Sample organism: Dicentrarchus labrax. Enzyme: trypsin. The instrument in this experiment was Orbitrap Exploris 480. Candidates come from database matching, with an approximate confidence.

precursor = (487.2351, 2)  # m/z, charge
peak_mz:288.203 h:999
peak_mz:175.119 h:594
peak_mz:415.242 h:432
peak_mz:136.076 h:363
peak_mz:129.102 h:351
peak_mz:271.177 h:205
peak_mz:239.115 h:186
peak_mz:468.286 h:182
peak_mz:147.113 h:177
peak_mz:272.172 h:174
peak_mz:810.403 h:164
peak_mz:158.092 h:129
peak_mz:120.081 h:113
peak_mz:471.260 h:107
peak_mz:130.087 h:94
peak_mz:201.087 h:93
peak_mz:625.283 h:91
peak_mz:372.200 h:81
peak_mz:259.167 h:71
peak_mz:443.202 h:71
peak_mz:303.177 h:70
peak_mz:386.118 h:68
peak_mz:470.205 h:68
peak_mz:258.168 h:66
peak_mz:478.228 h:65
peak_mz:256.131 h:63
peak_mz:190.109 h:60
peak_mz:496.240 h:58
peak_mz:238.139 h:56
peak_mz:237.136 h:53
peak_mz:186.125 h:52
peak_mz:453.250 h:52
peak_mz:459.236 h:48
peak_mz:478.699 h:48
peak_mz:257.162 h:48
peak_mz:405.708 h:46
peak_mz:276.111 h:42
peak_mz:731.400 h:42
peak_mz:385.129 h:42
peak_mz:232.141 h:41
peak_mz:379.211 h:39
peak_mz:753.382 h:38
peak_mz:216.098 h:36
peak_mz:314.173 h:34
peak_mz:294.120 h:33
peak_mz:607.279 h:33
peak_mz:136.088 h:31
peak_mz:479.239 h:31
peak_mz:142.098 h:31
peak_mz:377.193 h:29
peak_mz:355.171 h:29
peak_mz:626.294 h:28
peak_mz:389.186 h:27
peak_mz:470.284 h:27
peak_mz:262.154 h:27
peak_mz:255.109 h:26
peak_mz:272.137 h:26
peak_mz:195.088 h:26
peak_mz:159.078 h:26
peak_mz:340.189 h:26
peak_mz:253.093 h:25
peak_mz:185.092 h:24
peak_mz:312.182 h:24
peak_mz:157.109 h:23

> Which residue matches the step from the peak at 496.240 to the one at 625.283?
A residue mass of 129.043, that of glutamate (E), matches the observed gap of 129.043.

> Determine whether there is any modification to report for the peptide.
No, nothing to report.

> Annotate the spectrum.
y1-18 129.10 | y1-17 130.09 | immonium Y 136.08 | y1 147.11 | y6^2 377.19 | y7^2 405.71 | b4 478.23 | y4 496.24 | y5-18 607.28 | y5 625.28 | y6 753.38 | y7 810.40

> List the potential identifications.
  YGKEYGEK	0.99

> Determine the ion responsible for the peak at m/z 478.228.
The signal at m/z 478.228 is annotated b4: the first 4 residues (YGKE), charge 1+.